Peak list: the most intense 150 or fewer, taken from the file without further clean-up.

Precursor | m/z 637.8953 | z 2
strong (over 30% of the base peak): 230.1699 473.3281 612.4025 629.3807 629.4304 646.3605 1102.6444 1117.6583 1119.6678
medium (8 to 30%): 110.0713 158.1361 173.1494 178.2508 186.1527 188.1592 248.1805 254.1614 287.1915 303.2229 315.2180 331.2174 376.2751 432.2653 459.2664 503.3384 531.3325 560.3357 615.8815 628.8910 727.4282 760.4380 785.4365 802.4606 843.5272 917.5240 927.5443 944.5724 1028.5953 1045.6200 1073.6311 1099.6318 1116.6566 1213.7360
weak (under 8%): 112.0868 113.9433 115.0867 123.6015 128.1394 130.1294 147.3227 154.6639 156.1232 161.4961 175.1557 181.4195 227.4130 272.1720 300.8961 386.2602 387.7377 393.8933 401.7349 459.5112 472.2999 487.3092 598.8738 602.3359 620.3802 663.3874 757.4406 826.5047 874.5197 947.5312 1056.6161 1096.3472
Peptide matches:
1. [TMT6plex]-TTVDRPK[TMT6plex] [firm]
Elemental formula: C50[13C]8H101N13[15N]2O16 | Calculated mass: 1273.7760 Da | Explained intensity: 46% | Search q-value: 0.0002 | Protein match: Sorbin and SH3 domain-containing protein 2 (SORBS2, O94875) | Observed mass: 1273.776 Da
Peak identities: 230.1699 is whole tag | 473.3281 is y2 | 629.3807 is prec-NH3^2+ | 646.3605 is b4 | 629.4304 is y3 | 612.4025 is y3-NH3 | 376.2751 is y1 | 432.2653 is b2 | 331.2174 is b1 | 944.5724 is y6 | 927.5443 is y6-NH3 | 628.8910 is prec-H2O^2+ | 802.4606 is b5 | 303.2229 is a1 | 727.4282 is y4-NH3 | 785.4365 is b5-NH3 | 531.3325 is b3 | 843.5272 is y5 | 503.3384 is a3 | 401.7349 is b5^2+ | 826.5047 is y5-NH3 | 112.0868 is imm R-NH3 | 130.1294 is tag reporter | 128.1394 is tag reporter

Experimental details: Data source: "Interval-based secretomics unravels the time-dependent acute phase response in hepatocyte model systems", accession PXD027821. The sample under study is from Homo sapiens. Experimental condition: material: secretome (cell culture supernatant). Proteins were subjected to digestion with trypsin. Recorded on Q Exactive.